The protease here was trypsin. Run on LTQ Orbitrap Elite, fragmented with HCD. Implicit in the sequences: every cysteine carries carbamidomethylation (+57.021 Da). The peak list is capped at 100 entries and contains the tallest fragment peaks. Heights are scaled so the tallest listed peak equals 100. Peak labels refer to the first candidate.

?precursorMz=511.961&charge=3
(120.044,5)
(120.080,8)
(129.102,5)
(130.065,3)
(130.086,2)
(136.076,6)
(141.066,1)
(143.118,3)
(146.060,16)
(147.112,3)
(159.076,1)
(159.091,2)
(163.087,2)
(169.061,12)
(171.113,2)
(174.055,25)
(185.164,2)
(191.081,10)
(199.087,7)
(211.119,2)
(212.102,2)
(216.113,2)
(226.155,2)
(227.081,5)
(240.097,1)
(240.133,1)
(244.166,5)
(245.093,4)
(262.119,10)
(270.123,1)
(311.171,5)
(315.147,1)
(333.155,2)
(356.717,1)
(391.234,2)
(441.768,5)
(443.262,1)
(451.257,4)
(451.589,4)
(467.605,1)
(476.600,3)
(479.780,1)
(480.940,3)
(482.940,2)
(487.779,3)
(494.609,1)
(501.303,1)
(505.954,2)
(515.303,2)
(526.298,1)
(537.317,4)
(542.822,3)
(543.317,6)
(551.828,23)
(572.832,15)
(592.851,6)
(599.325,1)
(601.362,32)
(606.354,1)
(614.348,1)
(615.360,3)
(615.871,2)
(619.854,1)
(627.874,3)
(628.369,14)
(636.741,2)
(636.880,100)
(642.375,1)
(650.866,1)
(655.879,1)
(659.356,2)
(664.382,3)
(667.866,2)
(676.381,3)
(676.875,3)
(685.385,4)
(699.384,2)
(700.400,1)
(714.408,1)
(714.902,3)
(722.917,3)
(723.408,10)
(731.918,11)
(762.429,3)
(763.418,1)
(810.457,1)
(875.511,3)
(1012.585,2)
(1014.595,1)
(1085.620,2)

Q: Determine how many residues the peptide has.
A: Residues: 13.

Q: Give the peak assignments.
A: y1+ +K 147.112 | y2+ +P 244.166 | y3+ +F 391.234 | y6+ +SQR 762.429 | y7+ +L 875.511 | y9++ +AR 551.828 | y10++ +V 601.362 | y11++ +A 636.880 | y12++ +W(kyn) 731.918 | b2+ +AW(kyn) 262.119 | b3+ +A 333.155 | b6+ +VAR 659.356 | y1-H2O+ 129.102 | y1-NH3+ 130.086 | y2-H2O+ 226.155 | y9-NH3+ 1085.620 | y9-H2O++ 542.822 | y9-NH3++ 543.317 | y10-NH3++ 592.851 | y11-H2O++ 627.874 | y11-NH3++ 628.369 | y12-H2O++ 722.917 | y12-NH3++ 723.408 | b3-H2O+ 315.147 | prec-H2O+++ 505.954 | int. AV-CO 143.118 | int. AV 171.113 | F immonium 120.080 | W immonium 159.091

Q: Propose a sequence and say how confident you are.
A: AW(kyn)AVARLSQRFPK
P(correct): 90%
Close rivals: none

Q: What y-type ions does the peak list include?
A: y1, y2, y3, y6, y7, y9, y10, y11 and y12.